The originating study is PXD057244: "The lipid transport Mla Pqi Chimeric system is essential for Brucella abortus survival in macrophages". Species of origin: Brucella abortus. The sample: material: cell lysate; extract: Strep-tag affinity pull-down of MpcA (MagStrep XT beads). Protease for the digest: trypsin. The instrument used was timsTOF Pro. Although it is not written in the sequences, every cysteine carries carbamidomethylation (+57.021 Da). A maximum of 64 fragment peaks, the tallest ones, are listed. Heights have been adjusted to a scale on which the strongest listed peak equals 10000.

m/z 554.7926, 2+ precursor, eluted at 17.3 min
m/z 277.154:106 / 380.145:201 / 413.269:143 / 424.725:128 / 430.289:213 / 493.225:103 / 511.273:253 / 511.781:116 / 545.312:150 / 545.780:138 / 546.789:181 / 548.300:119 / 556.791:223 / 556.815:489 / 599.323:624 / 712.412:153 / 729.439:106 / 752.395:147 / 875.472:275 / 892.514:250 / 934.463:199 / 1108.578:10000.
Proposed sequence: SEYLADVRR
Match confidence: almost certain, 99%
Alternative assignments: n/a
Error: +3.0 ppm; Share of listed intensity explained: 89%; Backbone bonds with an ion: 7 of 8; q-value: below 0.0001; Source protein: DUF2853 domain-containing protein (BruAb1_1395, Q57CA8); Location: 2-10; Observed mass: 1107.571 Da; Order taken from the database: V7-R8
Peak annotations: b3+ (380.145) | y3-NH3+ (413.269) | y3+ (430.289) | b4+ (493.225) | y8++ (511.273) | y4+ (545.312) | precursor-H2O++ (545.780) | y5-NH3+ (599.323) | y6-NH3+ (712.412) | y6+ (729.439) | y7-NH3+ (875.472) | y7+ (892.514) | b8+ (934.463) | precursor+ (1108.578)